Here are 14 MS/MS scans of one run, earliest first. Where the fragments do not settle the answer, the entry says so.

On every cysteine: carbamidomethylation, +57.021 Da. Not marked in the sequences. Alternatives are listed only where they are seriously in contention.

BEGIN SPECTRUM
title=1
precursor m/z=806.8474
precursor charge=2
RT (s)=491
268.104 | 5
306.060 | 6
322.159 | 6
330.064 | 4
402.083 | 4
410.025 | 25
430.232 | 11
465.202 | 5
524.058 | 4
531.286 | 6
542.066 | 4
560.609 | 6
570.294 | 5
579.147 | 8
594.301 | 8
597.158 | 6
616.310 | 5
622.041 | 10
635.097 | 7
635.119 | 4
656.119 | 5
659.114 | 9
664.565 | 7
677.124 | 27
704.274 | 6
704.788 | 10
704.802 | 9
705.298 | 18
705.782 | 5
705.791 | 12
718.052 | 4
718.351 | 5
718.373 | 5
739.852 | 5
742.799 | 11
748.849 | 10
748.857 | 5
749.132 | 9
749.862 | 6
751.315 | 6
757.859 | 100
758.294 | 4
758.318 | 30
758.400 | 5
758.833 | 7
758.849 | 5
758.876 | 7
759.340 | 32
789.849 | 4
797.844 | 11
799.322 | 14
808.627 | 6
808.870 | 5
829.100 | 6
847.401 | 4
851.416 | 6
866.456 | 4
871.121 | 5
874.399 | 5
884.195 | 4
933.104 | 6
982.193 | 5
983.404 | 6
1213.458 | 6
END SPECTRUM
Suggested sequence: RKDSEEEAAS[Phospho]PEGK (prob. 90%)
Formula: C61H102N19O30P; Calculated monoisotopic mass: 1611.6778 Da; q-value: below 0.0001
Interpreted peaks: y4 = 430.232, y11 = 1213.458, b5 = 616.310, b7 = 874.399, y6-H3PO4 = 570.294, precursor-H3PO4^2+ = 757.859, precursor-H2O^2+ = 797.844

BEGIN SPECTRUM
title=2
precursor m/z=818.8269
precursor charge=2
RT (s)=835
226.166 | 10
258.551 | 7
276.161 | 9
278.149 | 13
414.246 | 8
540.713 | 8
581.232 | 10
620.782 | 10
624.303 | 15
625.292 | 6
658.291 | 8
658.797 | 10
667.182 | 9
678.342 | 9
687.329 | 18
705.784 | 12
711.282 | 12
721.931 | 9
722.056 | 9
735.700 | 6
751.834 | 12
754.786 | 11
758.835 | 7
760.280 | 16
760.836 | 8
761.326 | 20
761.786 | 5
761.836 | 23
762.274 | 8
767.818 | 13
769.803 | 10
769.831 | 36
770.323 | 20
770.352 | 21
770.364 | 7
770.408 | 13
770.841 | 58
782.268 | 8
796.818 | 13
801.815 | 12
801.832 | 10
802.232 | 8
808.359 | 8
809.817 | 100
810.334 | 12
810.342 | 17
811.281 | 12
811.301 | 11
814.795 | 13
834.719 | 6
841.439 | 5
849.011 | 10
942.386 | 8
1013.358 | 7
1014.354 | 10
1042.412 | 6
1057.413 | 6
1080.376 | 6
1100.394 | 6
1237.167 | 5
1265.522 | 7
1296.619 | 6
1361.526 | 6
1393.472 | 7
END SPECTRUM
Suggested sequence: KPSTS[Phospho]DDSDSNFEK (prob. 55%) or KPS[Phospho]TSDDSDSNFEK (prob. 20%) or KPSTSDDS[Phospho]DSNFEK (prob. 10%) or KPST[Phospho]SDDSDSNFEK (prob. 5%)
Interpreted peaks for the first candidate: y2 = 276.161, y5 = 624.303, y13^2+ = 754.786, b4 = 414.246, b5 = 581.232, b7 = 811.281, b9 = 1013.358, b10 = 1100.394, b12 = 1361.526, y7-H2O = 808.359, y12-H2O = 1393.472, y13-H3PO4^2+ = 705.784, precursor-H3PO4^2+ = 769.831, precursor-H2O^2+ = 809.817

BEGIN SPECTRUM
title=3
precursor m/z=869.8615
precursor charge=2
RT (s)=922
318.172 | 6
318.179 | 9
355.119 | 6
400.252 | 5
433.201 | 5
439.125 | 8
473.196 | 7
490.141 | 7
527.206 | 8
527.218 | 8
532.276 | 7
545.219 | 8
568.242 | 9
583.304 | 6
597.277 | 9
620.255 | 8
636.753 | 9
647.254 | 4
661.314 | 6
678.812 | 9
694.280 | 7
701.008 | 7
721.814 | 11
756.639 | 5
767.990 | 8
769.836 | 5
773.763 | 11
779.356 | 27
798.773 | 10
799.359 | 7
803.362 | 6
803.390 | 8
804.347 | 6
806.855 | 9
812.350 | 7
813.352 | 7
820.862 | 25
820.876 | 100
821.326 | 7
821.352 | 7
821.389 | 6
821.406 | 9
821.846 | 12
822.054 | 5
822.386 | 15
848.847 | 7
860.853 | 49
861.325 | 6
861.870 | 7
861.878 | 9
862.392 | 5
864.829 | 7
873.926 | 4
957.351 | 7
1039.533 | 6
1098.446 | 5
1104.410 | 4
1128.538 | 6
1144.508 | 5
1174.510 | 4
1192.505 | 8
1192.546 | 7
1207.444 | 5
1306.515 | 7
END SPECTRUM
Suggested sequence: T[Phospho]PTSQHNTMEVDGNK (prob. 85%)
Formula: C66H108N21O30PS; Calculated monoisotopic mass: 1737.7029 Da; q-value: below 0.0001
Interpreted peaks: y3 = 318.179, y4 = 433.201, y5 = 532.276, y6 = 661.314, y10 = 1144.508, y14^2+ = 779.356, b10 = 1207.444, b11 = 1306.515, y13-H2O^2+ = 721.814, precursor-H3PO4^2+ = 820.876, precursor-H2O^2+ = 860.853

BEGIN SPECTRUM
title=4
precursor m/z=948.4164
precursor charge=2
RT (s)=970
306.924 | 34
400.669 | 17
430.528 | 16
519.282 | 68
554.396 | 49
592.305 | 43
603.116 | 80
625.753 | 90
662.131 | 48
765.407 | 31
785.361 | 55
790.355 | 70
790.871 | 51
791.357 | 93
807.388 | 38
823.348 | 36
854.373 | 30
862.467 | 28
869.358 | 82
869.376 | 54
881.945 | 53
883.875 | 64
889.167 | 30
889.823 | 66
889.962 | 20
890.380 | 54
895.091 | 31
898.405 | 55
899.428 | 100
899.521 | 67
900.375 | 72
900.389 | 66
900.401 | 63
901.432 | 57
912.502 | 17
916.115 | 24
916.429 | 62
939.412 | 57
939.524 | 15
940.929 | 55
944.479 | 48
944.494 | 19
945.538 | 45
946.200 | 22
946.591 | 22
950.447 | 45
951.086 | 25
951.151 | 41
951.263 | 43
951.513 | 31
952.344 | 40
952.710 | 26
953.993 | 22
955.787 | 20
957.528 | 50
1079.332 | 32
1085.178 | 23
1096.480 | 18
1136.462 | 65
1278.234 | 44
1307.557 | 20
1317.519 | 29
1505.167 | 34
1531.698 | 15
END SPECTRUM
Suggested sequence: GGSDGTPRGS[Phospho]PSPASVSSGR (prob. 50%) or GGSDGT[Phospho]PRGSPSPASVSSGR (prob. 5%)
Interpreted peaks for the first candidate: y6 = 592.305, y10 = 944.479, y16^2+ = 790.355, b9 = 785.361, b10 = 952.344, y13-NH3 = 1307.557, b10-H3PO4 = 854.373, precursor-H3PO4^2+ = 899.428, precursor-H2O^2+ = 939.412

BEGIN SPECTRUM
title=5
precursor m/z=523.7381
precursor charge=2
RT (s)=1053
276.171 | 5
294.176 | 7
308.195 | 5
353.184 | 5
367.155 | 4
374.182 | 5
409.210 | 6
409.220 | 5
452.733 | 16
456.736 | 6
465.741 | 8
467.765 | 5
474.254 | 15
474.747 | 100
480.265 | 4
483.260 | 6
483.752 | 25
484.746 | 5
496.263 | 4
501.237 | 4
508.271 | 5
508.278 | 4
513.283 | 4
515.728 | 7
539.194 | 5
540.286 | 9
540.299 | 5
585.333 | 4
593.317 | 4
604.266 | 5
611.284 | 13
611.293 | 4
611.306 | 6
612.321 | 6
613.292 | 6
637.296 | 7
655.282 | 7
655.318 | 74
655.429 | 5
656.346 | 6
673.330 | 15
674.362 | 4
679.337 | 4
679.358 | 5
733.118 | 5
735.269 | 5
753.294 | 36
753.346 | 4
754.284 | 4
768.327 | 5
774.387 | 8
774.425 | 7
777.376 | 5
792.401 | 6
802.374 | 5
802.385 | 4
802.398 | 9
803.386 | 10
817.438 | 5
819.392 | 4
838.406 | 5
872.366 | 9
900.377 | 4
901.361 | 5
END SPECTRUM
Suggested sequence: NRTS[Phospho]VDFK (prob. 60%) or NRT[Phospho]SVDFK (prob. 35%)
Interpreted peaks for the first candidate: y2 = 294.176, y3 = 409.210, y4 = 508.278, b4 = 539.194, b6 = 753.294, b7 = 900.377, y2-H2O = 276.171, b5-H3PO4 = 540.286, b6-H3PO4 = 655.318, b6-H2O = 735.269, b7-H3PO4 = 802.385, a7 = 872.366, precursor-H3PO4^2+ = 474.747

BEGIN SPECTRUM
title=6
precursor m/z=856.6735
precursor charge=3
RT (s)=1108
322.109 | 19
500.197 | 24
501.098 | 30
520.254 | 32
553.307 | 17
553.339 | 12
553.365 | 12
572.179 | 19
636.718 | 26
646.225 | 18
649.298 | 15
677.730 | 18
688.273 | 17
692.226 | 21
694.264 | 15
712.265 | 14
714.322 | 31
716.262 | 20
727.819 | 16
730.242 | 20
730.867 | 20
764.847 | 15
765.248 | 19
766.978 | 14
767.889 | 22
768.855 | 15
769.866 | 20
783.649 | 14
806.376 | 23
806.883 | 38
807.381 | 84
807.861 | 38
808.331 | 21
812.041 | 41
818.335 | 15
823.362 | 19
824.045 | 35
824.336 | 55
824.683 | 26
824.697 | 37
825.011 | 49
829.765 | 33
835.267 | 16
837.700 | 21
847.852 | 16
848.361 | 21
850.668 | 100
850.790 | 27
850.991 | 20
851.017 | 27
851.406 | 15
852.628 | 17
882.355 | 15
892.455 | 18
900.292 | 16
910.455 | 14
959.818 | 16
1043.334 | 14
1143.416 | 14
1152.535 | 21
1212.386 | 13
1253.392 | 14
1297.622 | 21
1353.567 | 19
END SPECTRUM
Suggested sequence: EDRENS[Phospho]DDTEEEEEEVSYKR (prob. 55%)
Interpreted peaks: y4 = 553.307, y7 = 910.455, y8^2+ = 520.254, y10^2+ = 649.298, b12^2+ = 765.248, b13^2+ = 829.765, y7-H2O = 892.455, b10-H2O = 1253.392, b12-H3PO4^2+ = 716.262, b17-NH3^2+ = 1043.334, precursor-H2O^3+ = 850.668, precursor-NH3^3+ = 850.991

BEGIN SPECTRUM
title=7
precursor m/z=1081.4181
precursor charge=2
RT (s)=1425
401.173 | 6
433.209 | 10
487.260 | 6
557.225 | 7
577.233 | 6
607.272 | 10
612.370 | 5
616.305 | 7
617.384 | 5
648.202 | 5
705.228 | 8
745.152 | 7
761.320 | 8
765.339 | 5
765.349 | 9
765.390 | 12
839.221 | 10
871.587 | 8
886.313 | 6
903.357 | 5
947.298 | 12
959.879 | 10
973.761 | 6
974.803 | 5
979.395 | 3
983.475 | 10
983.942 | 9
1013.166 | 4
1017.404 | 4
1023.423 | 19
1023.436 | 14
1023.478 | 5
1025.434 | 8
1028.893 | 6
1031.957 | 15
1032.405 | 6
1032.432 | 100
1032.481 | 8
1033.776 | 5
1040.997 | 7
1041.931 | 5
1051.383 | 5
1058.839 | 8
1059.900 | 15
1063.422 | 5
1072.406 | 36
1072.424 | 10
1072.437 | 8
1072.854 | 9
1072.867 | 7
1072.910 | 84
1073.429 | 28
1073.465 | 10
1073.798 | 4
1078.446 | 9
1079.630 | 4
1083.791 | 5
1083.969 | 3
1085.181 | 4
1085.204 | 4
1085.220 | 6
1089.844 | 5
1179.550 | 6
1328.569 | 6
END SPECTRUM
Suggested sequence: ERDHS[Phospho]PTPSVFNS[Phospho]DEER (prob. 40%) or ERDHS[Phospho]PTPS[Phospho]VFNSDEER (prob. 15%)
Interpreted peaks for the first candidate: y3 = 433.209, b3 = 401.173, b5 = 705.228, b7-NH3 = 886.313, precursor-H3PO4^2+ = 1032.432, precursor-H2O^2+ = 1072.406, precursor-NH3^2+ = 1072.910

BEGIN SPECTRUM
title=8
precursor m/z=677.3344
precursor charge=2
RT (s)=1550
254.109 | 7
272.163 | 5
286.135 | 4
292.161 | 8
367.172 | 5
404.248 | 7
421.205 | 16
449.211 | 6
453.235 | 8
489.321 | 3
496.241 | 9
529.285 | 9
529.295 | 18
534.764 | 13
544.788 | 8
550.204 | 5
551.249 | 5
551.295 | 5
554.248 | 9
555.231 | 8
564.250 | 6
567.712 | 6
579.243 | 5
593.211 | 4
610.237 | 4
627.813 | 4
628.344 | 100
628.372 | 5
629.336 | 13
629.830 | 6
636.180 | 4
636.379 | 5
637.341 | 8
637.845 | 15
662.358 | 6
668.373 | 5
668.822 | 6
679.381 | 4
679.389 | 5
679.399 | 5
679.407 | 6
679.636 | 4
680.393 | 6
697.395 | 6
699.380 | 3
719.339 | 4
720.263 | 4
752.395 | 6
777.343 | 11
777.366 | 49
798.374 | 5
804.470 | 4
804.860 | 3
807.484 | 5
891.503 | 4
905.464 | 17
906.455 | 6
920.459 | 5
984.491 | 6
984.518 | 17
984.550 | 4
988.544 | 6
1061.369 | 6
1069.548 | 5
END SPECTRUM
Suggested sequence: GLDYKPIQS[Phospho]PR (prob. 90%)
Formula: C57H93N16O20P; Calculated monoisotopic mass: 1352.6490 Da; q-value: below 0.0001
Interpreted peaks: y6 = 777.366, y7 = 905.464, y7^2+ = 453.235, y8^2+ = 534.764, b3 = 286.135, b4 = 449.211, y4-NH3 = 550.204, y6-H3PO4 = 679.389, y7-H3PO4 = 807.484, y7-H3PO4^2+ = 404.248, b9-H3PO4 = 984.518, precursor-H3PO4^2+ = 628.344, precursor-NH3^2+ = 668.822

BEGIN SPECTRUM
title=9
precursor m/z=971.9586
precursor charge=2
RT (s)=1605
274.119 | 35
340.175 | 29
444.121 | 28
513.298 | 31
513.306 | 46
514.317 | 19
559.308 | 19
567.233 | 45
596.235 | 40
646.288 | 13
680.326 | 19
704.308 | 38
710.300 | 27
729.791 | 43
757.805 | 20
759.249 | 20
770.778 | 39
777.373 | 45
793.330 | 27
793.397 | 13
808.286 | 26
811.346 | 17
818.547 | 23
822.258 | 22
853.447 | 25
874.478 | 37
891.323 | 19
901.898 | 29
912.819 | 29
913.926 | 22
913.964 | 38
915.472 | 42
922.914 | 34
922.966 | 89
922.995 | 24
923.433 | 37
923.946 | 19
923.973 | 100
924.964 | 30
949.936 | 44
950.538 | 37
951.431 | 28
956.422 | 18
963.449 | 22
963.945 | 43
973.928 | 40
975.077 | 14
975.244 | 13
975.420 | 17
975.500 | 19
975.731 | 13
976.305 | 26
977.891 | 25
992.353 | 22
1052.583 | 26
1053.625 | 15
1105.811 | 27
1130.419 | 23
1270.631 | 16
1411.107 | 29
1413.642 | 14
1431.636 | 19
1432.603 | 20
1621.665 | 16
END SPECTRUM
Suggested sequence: NRS[Phospho]SGKT[Phospho]PETLVPTAPK (prob. 65%) or NRSS[Phospho]GKT[Phospho]PETLVPTAPK (prob. 20%)
Interpreted peaks for the first candidate: y5 = 513.306, y10 = 1052.583, b6 = 710.300, b7 = 891.323, b3-H3PO4 = 340.175, b7-H3PO4 = 793.330, precursor-H3PO4^2+ = 922.966, precursor-NH3^2+ = 963.449, precursor-NH3^2+ isotope = 963.945

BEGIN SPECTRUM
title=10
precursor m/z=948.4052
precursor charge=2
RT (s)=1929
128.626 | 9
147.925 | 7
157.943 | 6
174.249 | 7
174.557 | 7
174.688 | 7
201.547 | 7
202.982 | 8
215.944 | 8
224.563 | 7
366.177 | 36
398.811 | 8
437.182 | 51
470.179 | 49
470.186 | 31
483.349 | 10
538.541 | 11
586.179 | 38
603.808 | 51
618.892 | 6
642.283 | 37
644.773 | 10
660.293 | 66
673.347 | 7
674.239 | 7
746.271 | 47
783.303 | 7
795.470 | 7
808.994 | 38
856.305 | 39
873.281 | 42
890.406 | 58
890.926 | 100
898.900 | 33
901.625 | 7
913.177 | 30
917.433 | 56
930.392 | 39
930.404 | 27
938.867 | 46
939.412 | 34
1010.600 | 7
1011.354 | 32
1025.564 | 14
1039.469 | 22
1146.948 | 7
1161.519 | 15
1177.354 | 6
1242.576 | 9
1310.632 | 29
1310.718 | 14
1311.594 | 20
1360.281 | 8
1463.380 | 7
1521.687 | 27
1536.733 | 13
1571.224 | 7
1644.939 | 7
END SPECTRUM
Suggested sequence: SSSGGGGGLLLHASEPES[Phospho]SS (prob. 25%) or SSSGGGGGLLLHASEPESSS[Phospho] (prob. 20%) or SSSGGGGGLLLHASEPESS[Phospho]S (prob. 15%)
Interpreted peaks for the first candidate: y5 = 586.179, y8 = 873.281, b9 = 660.293, b15 = 1310.632, b17 = 1536.733, b9-H2O = 642.283, precursor-H2O^2+ = 939.412

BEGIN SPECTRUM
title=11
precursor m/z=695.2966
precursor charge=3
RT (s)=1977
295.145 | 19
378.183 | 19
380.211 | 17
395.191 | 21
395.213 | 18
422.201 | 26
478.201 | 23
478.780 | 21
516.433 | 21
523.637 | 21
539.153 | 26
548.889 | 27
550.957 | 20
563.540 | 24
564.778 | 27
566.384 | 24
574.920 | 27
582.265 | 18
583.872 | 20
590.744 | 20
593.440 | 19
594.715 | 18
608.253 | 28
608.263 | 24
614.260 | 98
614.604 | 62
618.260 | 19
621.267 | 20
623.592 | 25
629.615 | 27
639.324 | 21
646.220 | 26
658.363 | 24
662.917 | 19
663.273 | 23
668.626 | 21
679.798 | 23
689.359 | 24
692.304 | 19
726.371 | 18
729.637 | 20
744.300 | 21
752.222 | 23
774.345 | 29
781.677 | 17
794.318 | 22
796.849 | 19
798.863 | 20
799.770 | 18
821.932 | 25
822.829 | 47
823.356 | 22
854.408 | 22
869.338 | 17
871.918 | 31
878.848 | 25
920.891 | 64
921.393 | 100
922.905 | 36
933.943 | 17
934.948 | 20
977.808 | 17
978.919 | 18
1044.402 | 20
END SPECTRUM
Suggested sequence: ENPVGTFHCSMS[Phospho]PGNLEK (prob. 85%) or ENPVGTFHCS[Phospho]MSPGNLEK (prob. 5%)
Formula: C84H131N24O32PS2; Calculated monoisotopic mass: 2082.8540 Da; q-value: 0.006
Interpreted peaks for the first candidate: y8^2+ = 478.201, y13^2+ = 794.318, y14^2+ = 822.829, y16^2+ = 920.891, y16^3+ = 614.260, y7-H3PO4 = 726.371, y11-H3PO4^2+ = 621.267, y16-H3PO4^2+ = 871.918, b4-H2O = 422.201, y16^2+ isotope = 921.393

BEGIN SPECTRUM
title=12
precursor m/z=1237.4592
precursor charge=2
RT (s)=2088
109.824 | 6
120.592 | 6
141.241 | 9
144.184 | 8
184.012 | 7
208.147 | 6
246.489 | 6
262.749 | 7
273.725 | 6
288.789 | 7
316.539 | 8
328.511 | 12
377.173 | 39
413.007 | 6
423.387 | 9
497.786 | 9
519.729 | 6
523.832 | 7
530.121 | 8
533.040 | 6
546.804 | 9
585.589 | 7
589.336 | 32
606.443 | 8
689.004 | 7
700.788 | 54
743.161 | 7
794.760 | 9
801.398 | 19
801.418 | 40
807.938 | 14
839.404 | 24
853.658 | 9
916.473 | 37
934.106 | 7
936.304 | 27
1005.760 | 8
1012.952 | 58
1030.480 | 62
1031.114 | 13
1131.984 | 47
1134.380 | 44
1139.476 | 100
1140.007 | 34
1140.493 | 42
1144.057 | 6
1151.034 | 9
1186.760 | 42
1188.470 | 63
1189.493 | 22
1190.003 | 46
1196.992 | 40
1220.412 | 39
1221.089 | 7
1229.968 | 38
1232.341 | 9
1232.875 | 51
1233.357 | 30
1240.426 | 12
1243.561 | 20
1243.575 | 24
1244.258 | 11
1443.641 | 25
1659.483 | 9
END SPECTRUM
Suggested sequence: [Gln->pyro-Glu]-QHY[Phospho]LS[Phospho]SEDEPDDNPDVLDSR (prob. 45%) or [Gln->pyro-Glu]-QHY[Phospho]LSS[Phospho]EDEPDDNPDVLDSR (prob. 25%) or [Gln->pyro-Glu]-QHYLS[Phospho]S[Phospho]EDEPDDNPDVLDSR (prob. 20%)
Interpreted peaks for the first candidate: y3 = 377.173, y5 = 589.336, y7 = 801.418, y9 = 1030.480, b9 = 1232.341, b9-H3PO4 = 1134.380, precursor-H3PO4^2+ = 1188.470

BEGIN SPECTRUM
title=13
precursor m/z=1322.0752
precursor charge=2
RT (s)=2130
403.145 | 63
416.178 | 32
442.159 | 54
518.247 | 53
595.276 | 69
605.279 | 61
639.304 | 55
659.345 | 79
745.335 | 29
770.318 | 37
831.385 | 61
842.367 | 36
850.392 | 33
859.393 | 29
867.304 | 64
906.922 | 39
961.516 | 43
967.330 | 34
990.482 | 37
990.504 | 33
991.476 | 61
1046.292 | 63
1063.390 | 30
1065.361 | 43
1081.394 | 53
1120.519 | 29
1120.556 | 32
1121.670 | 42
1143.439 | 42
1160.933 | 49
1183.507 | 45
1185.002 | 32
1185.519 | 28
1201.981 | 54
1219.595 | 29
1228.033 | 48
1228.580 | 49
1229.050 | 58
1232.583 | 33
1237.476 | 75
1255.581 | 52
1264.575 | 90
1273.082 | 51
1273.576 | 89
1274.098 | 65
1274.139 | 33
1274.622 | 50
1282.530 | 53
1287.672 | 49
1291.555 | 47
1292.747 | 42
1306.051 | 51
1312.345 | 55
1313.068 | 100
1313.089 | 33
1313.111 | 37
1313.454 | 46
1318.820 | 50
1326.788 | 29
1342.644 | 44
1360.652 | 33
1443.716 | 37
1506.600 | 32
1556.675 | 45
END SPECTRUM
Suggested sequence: TSSLESASNIELQTTNTS[Phospho]YEEMK (prob. 70%) or TSSLESASNIELQTTNT[Phospho]SYEEMK (prob. 10%) or TSSLESASNIELQTT[Phospho]NTSYEEMK (prob. 5%)
Interpreted peaks for the first candidate: y7 = 967.330, y8 = 1081.394, y21^2+ = 1228.033, b5 = 518.247, b6 = 605.279, b10 = 990.482, b12 = 1232.583, b13 = 1360.652, y8-H2O = 1063.390, y10-H3PO4 = 1185.519, y12-H2O = 1506.600, b8-H2O = 745.335, b9-H2O = 859.393, b13-H2O = 1342.644, b14-H2O = 1443.716, precursor-H3PO4^2+ = 1273.082, precursor-H2O^2+ = 1313.068, precursor-H3PO4^2+ isotope = 1273.576

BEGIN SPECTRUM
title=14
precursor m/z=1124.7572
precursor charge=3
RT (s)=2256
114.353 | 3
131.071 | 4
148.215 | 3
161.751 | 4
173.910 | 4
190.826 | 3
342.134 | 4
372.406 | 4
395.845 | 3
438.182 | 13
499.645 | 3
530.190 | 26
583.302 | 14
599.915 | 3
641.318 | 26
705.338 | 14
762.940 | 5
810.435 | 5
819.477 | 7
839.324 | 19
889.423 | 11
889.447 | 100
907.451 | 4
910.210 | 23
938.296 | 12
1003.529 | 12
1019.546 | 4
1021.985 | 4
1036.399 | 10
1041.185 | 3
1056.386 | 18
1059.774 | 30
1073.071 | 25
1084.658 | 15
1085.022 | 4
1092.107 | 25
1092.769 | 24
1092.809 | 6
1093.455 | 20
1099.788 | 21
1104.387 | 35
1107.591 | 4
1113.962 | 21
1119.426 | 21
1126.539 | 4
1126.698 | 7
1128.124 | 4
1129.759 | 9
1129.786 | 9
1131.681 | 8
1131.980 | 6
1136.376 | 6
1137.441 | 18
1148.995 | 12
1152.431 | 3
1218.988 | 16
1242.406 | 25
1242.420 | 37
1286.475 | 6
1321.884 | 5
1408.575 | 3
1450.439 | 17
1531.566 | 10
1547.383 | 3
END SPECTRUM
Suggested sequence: YFDTNS[Phospho]EVEEES[Phospho]EEDEDYIPSEDWKK (prob. 20%) or YFDT[Phospho]NSEVEEES[Phospho]EEDEDYIPSEDWKK (prob. 10%) or YFDTNSEVEEES[Phospho]EEDEDY[Phospho]IPSEDWKK (prob. 10%) or YFDTNS[Phospho]EVEEESEEDEDY[Phospho]IPSEDWKK (prob. 5%)
Interpreted peaks for the first candidate: y7 = 889.447, y9^2+ = 583.302, y11^2+ = 705.338, y24^2+ = 1531.566, b7-H3PO4 = 839.324, precursor-H3PO4^3+ = 1092.107

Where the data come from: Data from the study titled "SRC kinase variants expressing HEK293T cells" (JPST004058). The sample was sourced from Homo sapiens. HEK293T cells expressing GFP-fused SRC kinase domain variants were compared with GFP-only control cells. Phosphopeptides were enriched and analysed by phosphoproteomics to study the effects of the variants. The protease used was trypsin.